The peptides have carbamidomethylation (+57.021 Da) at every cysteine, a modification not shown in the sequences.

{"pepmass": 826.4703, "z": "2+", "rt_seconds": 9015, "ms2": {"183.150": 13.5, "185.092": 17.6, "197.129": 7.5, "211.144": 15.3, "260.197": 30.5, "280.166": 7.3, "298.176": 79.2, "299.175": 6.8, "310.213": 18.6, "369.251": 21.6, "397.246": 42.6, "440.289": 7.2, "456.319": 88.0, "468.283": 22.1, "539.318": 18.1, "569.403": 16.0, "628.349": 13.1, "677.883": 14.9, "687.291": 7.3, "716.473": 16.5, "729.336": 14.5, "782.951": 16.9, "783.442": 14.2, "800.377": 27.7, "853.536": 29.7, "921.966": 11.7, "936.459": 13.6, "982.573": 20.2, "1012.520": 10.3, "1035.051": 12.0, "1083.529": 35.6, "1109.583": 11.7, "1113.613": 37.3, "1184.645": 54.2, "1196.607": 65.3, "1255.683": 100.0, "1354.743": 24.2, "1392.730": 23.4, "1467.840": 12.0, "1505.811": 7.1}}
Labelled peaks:
y11: 1255.683
y4: 456.319
b3: 298.176
b11: 1196.607
y10: 1184.645
b4: 397.246
y9: 1113.613
b10: 1083.529
y2: 260.197
y7: 853.536
y12: 1354.743
b13: 1392.730
b5: 468.283
a4: 369.251
y8: 982.573
PLV internal: 310.213
b6: 539.318
b2: 185.092
y14 2+: 782.951
y6: 716.473
y5: 569.403
PL internal: 211.144
y12 2+: 677.883
b9: 936.459
PL-CO internal: 183.150
y11 2+: 628.349
y13: 1467.840
PV internal: 197.129
b3-H2O: 280.166
a5: 440.289
b14: 1505.811
Ranking:
#1 SPLVAAMQ[Deamidated]HFLPVLK: 99%
PTMs: deamidation on Q8
Theoretical neutral mass: 1650.9167 Da
Intensity explained: 88%
Protein's organism: Homo sapiens
Precursor neutral mass: 1650.926 Da
Order not fixed by the main ion series: P12-V13

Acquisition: Organism(s): Homo sapiens. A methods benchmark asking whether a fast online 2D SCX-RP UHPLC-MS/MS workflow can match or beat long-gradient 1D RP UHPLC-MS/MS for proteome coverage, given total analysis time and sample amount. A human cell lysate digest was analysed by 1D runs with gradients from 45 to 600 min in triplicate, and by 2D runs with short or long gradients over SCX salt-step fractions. The sample: run type: fraction series; material: cell lysate tryptic digest; method: 2D SCX-RP UHPLC-MS/MS, long gradients; fraction: SCX 100 mM salt step. Digestion of the proteins employed trypsin. Fragmentation technique: HCD.